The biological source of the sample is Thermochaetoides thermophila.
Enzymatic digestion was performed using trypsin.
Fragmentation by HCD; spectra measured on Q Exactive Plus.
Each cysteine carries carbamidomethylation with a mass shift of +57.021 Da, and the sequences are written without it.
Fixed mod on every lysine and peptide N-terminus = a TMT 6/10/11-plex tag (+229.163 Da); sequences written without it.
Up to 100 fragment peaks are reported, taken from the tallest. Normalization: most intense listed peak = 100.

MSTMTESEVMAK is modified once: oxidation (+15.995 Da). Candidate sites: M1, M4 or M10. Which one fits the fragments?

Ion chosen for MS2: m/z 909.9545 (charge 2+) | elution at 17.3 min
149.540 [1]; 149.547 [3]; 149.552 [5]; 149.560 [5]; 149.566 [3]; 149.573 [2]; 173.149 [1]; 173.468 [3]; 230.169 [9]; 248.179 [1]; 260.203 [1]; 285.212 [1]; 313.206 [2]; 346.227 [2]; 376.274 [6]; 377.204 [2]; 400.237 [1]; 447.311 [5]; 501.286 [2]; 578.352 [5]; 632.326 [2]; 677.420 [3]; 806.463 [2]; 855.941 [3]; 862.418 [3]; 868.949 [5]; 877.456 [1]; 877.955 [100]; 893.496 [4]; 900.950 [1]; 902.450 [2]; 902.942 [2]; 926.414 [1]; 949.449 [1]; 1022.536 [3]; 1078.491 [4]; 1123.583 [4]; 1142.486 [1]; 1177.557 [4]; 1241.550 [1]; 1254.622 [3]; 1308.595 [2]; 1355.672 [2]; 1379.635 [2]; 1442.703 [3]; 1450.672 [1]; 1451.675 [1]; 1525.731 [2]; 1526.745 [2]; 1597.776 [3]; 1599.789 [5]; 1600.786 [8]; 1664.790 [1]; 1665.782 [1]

The modification sits at M1, so the peptide is M[+15.9949]STMTESEVMAK. M1 fits y9 at 1254.622, y10 at 1355.672 and y11 at 1442.703; the alternative, M4, fails to. What is seen for y3 at 578.352, y6 at 893.496 and y8 at 1123.583 fits M1 and does not fit M10.

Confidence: confident
Interpreted peaks:
376.27  y1
447.31  y2
578.35  y3
677.42  y4
806.46  y5
893.50  y6
1022.54  y7
1123.58  y8
1254.62  y9
1355.67  y10
1442.70  y11
377.20  b1
926.41  b6
1142.49  b8
1241.55  b9
400.24  b2-CH4SO
501.29  b3-CH4SO
632.33  b4-CH4SO
862.42  b6-CH4SO
949.45  b7-CH4SO
1078.49  b8-CH4SO
1177.56  b9-CH4SO
1308.60  b10-CH4SO
1379.64  b11-CH4SO
877.96  precursor-CH4SO++
900.95  precursor-H2O++
230.17  cleaved tag